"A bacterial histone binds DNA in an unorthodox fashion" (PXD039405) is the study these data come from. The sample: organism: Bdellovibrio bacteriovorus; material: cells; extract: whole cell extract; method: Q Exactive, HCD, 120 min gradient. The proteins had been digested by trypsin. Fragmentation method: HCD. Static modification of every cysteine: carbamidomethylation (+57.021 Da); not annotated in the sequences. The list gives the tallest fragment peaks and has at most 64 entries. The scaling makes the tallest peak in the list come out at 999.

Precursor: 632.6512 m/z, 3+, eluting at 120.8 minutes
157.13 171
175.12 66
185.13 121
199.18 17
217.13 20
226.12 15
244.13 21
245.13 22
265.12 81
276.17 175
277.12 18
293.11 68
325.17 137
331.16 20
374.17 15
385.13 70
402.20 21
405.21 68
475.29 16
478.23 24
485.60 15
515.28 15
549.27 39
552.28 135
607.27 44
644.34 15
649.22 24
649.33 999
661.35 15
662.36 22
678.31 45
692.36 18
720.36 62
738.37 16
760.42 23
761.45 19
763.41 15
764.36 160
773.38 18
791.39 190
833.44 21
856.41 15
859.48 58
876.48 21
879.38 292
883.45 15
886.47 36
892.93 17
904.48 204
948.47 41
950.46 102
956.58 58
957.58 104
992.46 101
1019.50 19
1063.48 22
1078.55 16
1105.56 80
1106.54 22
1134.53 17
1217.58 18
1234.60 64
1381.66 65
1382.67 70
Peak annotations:
175.12,y_1
276.17,y_2
405.21,y_3
552.28,y_4
649.33,y_5
325.17,y_5 2+
764.36,y_6
879.38,y_7
992.46,y_8
1105.56,y_9
1234.60,y_10
1381.66,y_11
856.41,y_14 2+
185.13,b_2
515.28,b_5
791.39,b_7
904.48,b_8
374.17,y_6-NH3 2+
644.34,b_6-H2O
773.38,b_7-H2O
886.47,b_8-H2O
157.13,a_2
876.48,a_8
948.47,p 2+
217.13,internal PF-CO
244.13,internal DK
245.13,internal PF
277.12,internal FE
331.16,internal SDK
402.20,internal ASDK
478.23,internal SDKF
1382.67,y_11 iso1
Peptide: IASDKFELLDDPFETR
Confidence: 0.50
Close rivals: IASDKFELIDDPFETR - 0.50
Measured neutral mass: 1894.932 Da